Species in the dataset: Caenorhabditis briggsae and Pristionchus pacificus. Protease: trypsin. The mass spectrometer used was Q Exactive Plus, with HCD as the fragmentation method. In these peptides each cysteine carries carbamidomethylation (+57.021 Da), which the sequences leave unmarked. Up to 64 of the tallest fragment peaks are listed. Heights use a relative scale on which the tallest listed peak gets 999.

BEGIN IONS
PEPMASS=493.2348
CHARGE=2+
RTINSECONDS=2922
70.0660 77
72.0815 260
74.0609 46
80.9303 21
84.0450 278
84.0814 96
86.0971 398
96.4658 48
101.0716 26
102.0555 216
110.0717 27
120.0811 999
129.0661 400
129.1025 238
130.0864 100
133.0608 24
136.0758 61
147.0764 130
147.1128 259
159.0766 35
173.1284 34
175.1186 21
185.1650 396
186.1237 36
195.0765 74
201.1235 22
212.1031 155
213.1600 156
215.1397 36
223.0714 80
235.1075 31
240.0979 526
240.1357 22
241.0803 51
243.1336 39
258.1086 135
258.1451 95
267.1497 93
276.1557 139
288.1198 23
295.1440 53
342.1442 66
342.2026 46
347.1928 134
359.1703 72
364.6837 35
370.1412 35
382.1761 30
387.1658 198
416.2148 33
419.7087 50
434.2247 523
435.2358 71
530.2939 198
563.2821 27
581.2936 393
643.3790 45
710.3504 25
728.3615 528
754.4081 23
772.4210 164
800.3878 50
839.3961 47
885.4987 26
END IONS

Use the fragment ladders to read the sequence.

Taking the precursor at m/z 493.2348 with its charge of 2+, we get a neutral mass of 984.455 Da.

The y-ion series, read from the C-terminus, with a start of 19.018 (water plus a proton):
y1 147.1128: +128.0950 = K
y2 276.1557: +129.0429 = E
y3 347.1928: +71.0371 = A
y4 434.2247: +87.0319 = S
y5 581.2936: +147.0689 = F
y6 728.3615: +147.0679 = F
From the last y ion up to MH+: 257.10 = maybe A + W, or C(+57.02) + P, or E + Q; order not shown

What the steps support is {257.10}FFSAEK; they leave the rest open.

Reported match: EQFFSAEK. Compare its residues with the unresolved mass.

EQ weighs 257.101, for the gap of 257.10.
Total: 984.455 Da calculated, 984.455 Da from the precursor.

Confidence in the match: near certain, 99%
Ion assignments:
* 84.0450 = E-H2O immonium
* 84.0814 = K-NH3 immonium
* 101.0716 = Q immonium
* 102.0555 = a1
* 120.0811 = F immonium
* 129.1025 = y1-H2O
* 130.0864 = y1-NH3
* 147.1128 = y1
* 159.0766 = internal SA
* 235.1075 = internal FS
* 240.0979 = b2-H2O
* 241.0803 = b2-NH3
* 258.1086 = b2
* 258.1451 = y2-H2O
* 267.1497 = internal FF-CO
* 276.1557 = y2
* 288.1198 = internal SAE
* 295.1440 = internal FF
* 347.1928 = y3
* 364.6837 = y6²⁺
* 382.1761 = internal FFS
* 387.1658 = b3-H2O
* 416.2148 = y4-H2O
* 419.7087 = y7-H2O²⁺
* 434.2247 = y4
* 563.2821 = y5-H2O
* 581.2936 = y5
* 710.3504 = y6-H2O
* 728.3615 = y6
* 839.3961 = y7-NH3